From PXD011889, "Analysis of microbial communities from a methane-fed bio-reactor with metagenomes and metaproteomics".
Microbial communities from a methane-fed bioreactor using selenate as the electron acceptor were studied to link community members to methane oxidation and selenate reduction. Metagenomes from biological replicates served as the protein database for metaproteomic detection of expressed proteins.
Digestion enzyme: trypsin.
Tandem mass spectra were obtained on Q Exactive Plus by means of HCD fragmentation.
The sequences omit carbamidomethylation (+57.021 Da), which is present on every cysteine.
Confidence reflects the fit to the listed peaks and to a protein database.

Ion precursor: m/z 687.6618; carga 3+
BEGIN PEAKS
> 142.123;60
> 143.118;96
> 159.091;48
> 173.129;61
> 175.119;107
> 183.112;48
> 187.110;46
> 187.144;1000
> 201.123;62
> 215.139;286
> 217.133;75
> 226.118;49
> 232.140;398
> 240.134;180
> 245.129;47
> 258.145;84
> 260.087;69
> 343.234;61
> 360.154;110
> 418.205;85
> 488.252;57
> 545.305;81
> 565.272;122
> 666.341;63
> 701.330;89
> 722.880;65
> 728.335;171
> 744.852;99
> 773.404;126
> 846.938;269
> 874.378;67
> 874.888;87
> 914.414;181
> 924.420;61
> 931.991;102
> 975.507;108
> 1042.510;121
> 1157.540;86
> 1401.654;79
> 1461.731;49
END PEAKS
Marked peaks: nothing assigned
Shortlist: no reliable match
Neutral mass: 2059.964 Da